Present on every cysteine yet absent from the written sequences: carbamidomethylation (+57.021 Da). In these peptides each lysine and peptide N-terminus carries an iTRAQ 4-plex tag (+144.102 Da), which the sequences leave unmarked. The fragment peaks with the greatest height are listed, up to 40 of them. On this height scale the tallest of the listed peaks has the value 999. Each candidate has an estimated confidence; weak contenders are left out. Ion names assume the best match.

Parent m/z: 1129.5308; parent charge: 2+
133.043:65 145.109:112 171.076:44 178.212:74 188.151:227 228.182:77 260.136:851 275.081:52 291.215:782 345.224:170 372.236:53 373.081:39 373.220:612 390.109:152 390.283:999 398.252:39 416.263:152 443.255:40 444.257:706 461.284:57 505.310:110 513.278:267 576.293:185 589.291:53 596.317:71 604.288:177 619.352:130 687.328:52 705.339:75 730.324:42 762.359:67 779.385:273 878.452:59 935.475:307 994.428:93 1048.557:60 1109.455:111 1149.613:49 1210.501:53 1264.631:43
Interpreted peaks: y1 +K 291.215, y2 +V 390.283, y3 +D 505.310, y4 +N 619.352, y5 +C 779.385, y6 +V 878.452, y7 +G 935.475, y8 +I 1048.557, y9 +T 1149.613, y10 +D 1264.631, b1 +D 260.136, b2 +L 373.220, b3 +A 444.257, b4 +C 604.288, b5 +T 705.339, b8 +SSD 994.428, b9 +D 1109.455, b10 +T 1210.501, y5-NH3 762.359, b5-H2O 687.328, a2 345.224, a3 416.263, a4 576.293, internal-CN 275.081, internal-CND 390.109, imm(C(cam)) 133.043, intact tag 145.109
Peptide call: DLACTSSDDTIGVCNDVK
Assignment confidence: 99%
Modified residues: only the fixed ones; Molecular formula: C85[13C]6H152N24[15N]2O36S2; Cleavages seen: 15 of 17; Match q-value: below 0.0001; Taxon: Mus musculus; Precursor neutral mass: 2257.047 Da

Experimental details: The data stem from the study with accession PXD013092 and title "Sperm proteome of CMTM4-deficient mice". The sample was obtained from Mus musculus. Proteolytic enzyme: trypsin. The measurements were made on Q Exactive.